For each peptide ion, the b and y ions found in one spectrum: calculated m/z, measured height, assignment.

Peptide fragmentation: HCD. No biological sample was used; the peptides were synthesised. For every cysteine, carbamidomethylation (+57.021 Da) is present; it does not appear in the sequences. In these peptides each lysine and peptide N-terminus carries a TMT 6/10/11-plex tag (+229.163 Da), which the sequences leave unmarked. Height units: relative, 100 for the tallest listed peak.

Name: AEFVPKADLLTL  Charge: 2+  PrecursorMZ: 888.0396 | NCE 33
233.150 2 y2
301.207 9 b1
430.250 15 b2
565.852 6 b6++
577.318 15 b3
601.371 8 b7++
658.884 100 b8++
676.387 29 b4
715.426 36 b9++
771.968 62 b10++
822.492 33 b11++
1099.692 19 y8
1198.761 3 y9
1345.829 3 y10
1474.872 2 y11

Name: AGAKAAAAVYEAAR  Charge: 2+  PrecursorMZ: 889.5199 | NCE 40
175.119 76 y1
246.156 8 y2
301.207 27 b1
317.193 54 y3
358.229 22 b2
429.266 20 b3
446.236 9 y4
500.321 52 b7++
535.840 100 b8++
585.374 63 b9++
609.299 11 y5
666.906 29 b10++
675.391 6 y11++
708.367 5 y6
710.909 4 y12++
731.427 33 b11++
739.420 12 y13++
766.945 16 b12++
779.405 7 y7
786.524 27 b4
802.464 6 b13++
850.442 10 y8
857.561 16 b5
921.479 14 y9
928.598 15 b6
992.516 16 y10
999.635 18 b7
1070.672 17 b8
1169.741 10 b9
1349.774 3 y11
1461.847 4 b11
1477.832 4 y13

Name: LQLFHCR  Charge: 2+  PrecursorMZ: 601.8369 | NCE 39
175.119 52 y1
335.150 20 y2
343.254 44 b1
471.313 100 b2
472.209 11 y3
584.397 67 b3
619.277 10 y4
731.465 45 b4
732.361 7 y5
860.420 16 y6
868.524 7 b5

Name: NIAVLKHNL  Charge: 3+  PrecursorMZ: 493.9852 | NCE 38
246.145 5 y2
344.213 12 b1
370.734 2 y4++
383.204 9 y3
427.276 1 y5++
457.297 25 b2
528.334 36 b3
549.376 100 b6++
617.905 8 b7++
627.403 25 b4
740.487 9 b5
853.546 2 y5

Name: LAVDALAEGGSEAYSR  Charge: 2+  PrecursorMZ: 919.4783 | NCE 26
175.119 10 y1
262.151 6 y2
343.254 41 b1
414.291 33 b2
425.214 4 y3
496.251 22 y4
513.360 37 b3
625.294 3 y5
628.387 100 b4
699.424 21 b5
712.326 3 y6
769.348 5 y7
812.508 28 b6
826.369 39 y8
883.545 22 b7
955.412 16 y9
1012.588 32 b8
1026.449 28 y10
1069.609 4 b9
1126.631 3 b10
1139.533 14 y11
1210.570 65 y12
1213.663 3 b11
1325.597 26 y13
1342.705 12 b12
1413.742 6 b13
1424.665 16 y14
1495.702 28 y15
1663.838 4 b15